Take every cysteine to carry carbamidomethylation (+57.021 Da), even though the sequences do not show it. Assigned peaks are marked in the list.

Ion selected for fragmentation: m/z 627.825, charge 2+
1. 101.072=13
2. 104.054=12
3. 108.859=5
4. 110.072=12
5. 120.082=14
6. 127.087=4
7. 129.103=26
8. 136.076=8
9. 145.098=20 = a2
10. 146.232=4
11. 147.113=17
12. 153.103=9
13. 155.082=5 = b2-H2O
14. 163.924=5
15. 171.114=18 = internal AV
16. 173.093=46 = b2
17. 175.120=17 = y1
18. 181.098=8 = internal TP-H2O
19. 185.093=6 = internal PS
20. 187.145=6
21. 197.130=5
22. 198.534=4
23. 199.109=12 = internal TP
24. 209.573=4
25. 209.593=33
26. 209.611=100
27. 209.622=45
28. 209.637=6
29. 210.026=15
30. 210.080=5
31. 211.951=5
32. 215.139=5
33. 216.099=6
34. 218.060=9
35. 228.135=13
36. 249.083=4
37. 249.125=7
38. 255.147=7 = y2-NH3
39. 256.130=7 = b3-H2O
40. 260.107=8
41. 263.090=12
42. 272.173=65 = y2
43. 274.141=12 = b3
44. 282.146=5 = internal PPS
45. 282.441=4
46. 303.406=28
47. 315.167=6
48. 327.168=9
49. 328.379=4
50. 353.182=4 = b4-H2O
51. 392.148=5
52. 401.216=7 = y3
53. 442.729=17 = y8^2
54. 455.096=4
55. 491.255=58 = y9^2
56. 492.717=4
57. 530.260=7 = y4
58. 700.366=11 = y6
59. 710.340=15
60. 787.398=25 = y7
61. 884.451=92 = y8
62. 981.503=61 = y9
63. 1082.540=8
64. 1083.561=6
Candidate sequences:
1. TATPPSAVEEPR, probability 0.99
Mods: none; Molecular formula: C53H87N15O20; Theoretical neutral mass: 1253.6252 Da; Source protein: Probable methylcrotonoyl-CoA carboxylase beta chain, mitochondrial (Mccc2, Q9V9A7); Protein's organism: Drosophila melanogaster; Neutral mass: 1253.635 Da; Order not shown by the fragments: T1-A2, A7-V8

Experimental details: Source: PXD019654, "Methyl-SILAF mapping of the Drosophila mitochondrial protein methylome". Origin (species): Drosophila melanogaster. Proteins were proteolysed with trypsin. Precursors were fragmented using HCD.